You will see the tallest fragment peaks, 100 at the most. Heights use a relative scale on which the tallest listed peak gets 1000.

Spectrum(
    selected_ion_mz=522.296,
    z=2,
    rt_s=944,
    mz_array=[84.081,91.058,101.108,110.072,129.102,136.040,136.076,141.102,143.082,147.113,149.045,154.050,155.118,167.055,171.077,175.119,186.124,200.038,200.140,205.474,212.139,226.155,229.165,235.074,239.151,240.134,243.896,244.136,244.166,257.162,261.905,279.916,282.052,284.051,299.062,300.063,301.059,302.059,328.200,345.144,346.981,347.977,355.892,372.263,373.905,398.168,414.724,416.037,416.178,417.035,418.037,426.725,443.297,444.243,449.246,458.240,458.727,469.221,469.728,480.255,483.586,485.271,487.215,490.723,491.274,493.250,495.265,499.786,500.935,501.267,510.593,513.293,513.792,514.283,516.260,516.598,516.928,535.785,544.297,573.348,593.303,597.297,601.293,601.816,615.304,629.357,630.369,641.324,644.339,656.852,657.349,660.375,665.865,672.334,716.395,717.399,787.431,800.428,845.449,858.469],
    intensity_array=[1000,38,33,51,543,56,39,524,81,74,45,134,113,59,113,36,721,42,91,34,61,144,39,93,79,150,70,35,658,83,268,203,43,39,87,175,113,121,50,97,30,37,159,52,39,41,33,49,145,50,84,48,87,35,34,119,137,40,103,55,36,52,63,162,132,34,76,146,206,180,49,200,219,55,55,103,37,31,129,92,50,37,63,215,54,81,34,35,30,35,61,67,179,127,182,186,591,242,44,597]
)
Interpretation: (cam)-KAASGEAKPK
How sure: 90%
Molecular formula: C44H78N14O15
Share of listed intensity explained: 48%
Bond coverage: 8 of 9
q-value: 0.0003
Observed mass: 1042.577 Da
Fragment assignments: [(84.081, "immonium K-NH3"), (186.124, "b1"), (244.166, "y2"), (858.469, "y9"), (787.431, "y8"), (129.102, "y1-H2O"), (800.428, "b8"), (513.792, "precursor-NH3 2+"), (513.293, "precursor-H2O 2+"), (716.395, "y7"), (240.134, "b2-NH3"), (226.155, "y2-H2O"), (672.334, "b7"), (345.144, "int ASGE"), (443.297, "y4"), (257.162, "b2"), (629.357, "y6"), (239.151, "b2-H2O"), (147.113, "y1"), (601.293, "b6"), (372.263, "y3"), (328.200, "b3"), (229.165, "a2"), (449.246, "b9 2+"), (101.108, "immonium K"), (644.339, "a7")]

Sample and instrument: The analysed material came from Homo sapiens. Experimental condition: material: anti-Flag immunoprecipitate from whole-cell lysate; extract: Flag affinity pull-down, SDS-PAGE gel bands. Proteins were subjected to digestion with trypsin. Instrument and fragmentation method: Q Exactive HF, HCD.